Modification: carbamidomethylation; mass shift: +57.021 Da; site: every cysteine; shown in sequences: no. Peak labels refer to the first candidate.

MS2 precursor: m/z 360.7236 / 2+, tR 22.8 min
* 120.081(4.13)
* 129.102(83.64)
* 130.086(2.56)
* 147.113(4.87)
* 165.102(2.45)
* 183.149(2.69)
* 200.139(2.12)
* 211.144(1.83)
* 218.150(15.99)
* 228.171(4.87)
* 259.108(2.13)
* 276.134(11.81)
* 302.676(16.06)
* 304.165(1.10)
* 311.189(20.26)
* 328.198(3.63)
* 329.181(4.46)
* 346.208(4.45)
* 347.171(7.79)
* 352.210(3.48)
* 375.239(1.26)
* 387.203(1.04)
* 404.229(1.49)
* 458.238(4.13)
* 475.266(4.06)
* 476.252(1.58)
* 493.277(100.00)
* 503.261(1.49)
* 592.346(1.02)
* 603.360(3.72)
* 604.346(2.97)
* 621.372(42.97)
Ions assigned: 120.08 is imm. F, 129.10 is y1-H2O+, 130.09 is y1-NH3+, 147.11 is y1+, 200.14 is y2-H2O+, 211.14 is b2-NH3+, 218.15 is y2+, 228.17 is b2+, 276.13 is int. FQ, 302.68 is y5-NH3++, 311.19 is y5++, 328.20 is y3-H2O+, 329.18 is y3-NH3+, 346.21 is y3+, 347.17 is int. FQA, 352.21 is prec-NH3++, 375.24 is b3+, 404.23 is int. KFQ, 475.27 is y4-H2O+, 476.25 is y4-NH3+, 493.28 is y4+, 604.35 is y5-NH3+, 621.37 is y5+
Putative peptide: VKFQAK
Match probability: 99%
Monoisotopic mass: 719.4330 Da
Backbone bonds with an ion: 5 of 5
Measured neutral mass: 719.433 Da

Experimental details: The material is from Homo sapiens. Digestion of the proteins employed trypsin. Ions fragmented via HCD.